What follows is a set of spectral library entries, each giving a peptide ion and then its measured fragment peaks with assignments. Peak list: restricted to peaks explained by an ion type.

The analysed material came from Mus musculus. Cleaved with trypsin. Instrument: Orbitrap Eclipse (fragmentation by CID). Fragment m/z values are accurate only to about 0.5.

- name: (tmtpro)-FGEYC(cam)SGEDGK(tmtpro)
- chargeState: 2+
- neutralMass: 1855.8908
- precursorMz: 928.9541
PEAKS
424.2 (9) "a1"
508.4 (100) "y2"
509.5 (42) "y2 13C"
623.3 (14) "y3"
638.3 (38) "b3"
801.3 (27) "b4"
809.4 (22) "y5"
810.2 (10) "y5 13C"
896.6 (33) "y6"
961.4 (9) "b5"
1056.5 (17) "y7"
1219.5 (26) "y8"
1234.4 (9) "b8"
1349.5 (62) "b9"
1387.6 (7) "y10-H2O"
1405.5 (16) "y10"
1406.5 (56) "b10"
1407.4 (15) "b10 13C"
$$$$
Estimated probability: 0.99

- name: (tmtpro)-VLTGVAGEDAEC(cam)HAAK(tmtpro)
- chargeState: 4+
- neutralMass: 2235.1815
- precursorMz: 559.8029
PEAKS
387.9 (35) "b5(2+)"
423.5 (43) "b6(2+)"
488.6 (22) "y11(3+)"
522.4 (3) "y2"
603.7 (16) "y8(2+)"
618.7 (3) "b3"
667.8 (9) "y9(2+)"
675.5 (17) "b4"
676.5 (5) "b4 13C"
696.6 (100) "y10(2+)"
731.9 (19) "y11(2+)"
774.5 (11) "b5"
775.6 (4) "b5 13C"
$$$$
Estimated probability: 0.99

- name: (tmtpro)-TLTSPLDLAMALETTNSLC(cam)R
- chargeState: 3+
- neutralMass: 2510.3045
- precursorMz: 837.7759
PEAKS
335.1 (17) "y2"
448.3 (11) "y3"
535.3 (28) "y4"
609.0 (84) "b9(2+)"
620.4 (9) "b3"
649.3 (42) "y5"
650.2 (11) "y5 13C"
674.8 (85) "b10(2+)"
707.4 (11) "b4"
709.9 (100) "b11(2+)"
750.4 (29) "y6"
751.4 (11) "y6 13C"
766.3 (38) "b12(2+)"
851.5 (30) "y7"
881.8 (56) "b14(2+)"
923.0 (61) "b15-H2O(2+)"
962.5 (14) "y8-H2O"
980.5 (51) "y8"
981.5 (20) "y8 13C"
989.0 (9) "b16(2+)"
1076.4 (14) "y9-NH3"
1093.4 (31) "y9"
1094.5 (12) "y9 13C"
1164.4 (15) "y10"
1169.5 (16) "b19(2+)"
1216.7 (10) "b9"
$$$$
Estimated probability: 0.99

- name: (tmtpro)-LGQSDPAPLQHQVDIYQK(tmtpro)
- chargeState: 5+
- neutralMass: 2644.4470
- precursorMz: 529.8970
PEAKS
290.3 (10) "y2(2+)"
302.3 (12) "b3(2+)"
403.4 (12) "b5(2+)"
418.4 (8) "b1"
451.4 (19) "y1"
452.5 (5) "y1 13C"
475.4 (4) "b2"
579.5 (8) "y2"
580.7 (3) "y2 13C"
603.4 (6) "b3"
604.5 (2) "b3 13C"
614.6 (100) "y13(3+)"
682.0 (19) "y15(3+)"
805.4 (5) "b5"
806.5 (2) "b5 13C"
896.0 (3) "b14(2+)"
$$$$
Estimated probability: 0.99

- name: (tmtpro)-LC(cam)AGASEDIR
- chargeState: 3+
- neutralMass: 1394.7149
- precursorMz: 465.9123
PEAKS
175.2 (4) "y1"
288.3 (35) "y2"
289.7 (26) "b2(2+)"
310.1 (17) "y5(2+)"
325.3 (30) "b3(2+)"
336.8 (10) "y6-H2O(2+)"
345.9 (14) "y6(2+)"
353.8 (85) "b4(2+)"
374.3 (16) "y7(2+)"
389.3 (100) "b5(2+)"
409.8 (18) "y8(2+)"
418.4 (24) "b1"
432.8 (43) "b6(2+)"
459.9 (9) "precursor-H2O(3+)"
497.3 (4) "b7(2+)"
532.3 (35) "y4"
533.4 (4) "y4 13C"
546.0 (47) "b8-H2O(2+)"
578.4 (24) "b2"
579.2 (4) "b2 13C"
611.4 (6) "b9(2+)"
619.3 (92) "y5"
620.5 (17) "y5 13C"
649.5 (32) "b3"
672.4 (11) "y6-H2O"
690.3 (16) "y6"
691.2 (7) "y6 13C"
706.4 (43) "b4"
707.4 (10) "b4 13C"
729.4 (15) "y7-H2O"
730.3 (4) "y7-H2O 13C"
747.5 (27) "y7"
748.5 (6) "y7 13C"
777.5 (14) "b5"
800.4 (6) "y8-H2O"
818.4 (8) "y8"
819.5 (3) "y8 13C"
$$$$
Estimated probability: 0.99